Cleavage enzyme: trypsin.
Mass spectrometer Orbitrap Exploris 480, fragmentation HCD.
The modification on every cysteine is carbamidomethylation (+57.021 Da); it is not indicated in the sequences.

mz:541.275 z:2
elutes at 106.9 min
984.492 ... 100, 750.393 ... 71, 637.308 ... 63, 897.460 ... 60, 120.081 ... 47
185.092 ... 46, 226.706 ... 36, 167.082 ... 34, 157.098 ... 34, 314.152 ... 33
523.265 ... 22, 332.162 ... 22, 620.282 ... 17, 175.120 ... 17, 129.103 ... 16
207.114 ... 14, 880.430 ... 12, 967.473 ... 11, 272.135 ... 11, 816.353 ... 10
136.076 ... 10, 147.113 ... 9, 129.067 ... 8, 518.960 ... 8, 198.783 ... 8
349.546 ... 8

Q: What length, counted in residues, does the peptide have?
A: 9 residues.

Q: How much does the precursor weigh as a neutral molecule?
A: 1080.535 Da, from (m/z − 1.00728) × 2.

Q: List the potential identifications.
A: PSFLNSFNR, confident, 99%

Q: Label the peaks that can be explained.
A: 120.081 imm. F; 157.098 a2; 167.082 b2-H2O; 175.120 y1; 185.092 b2; 272.135 y2-NH3; 314.152 b3-H2O; 332.162 b3; 523.265 y4; 620.282 y5-NH3; 637.308 y5; 750.393 y6; 880.430 y7-NH3; 897.460 y7; 967.473 y8-NH3; 984.492 y8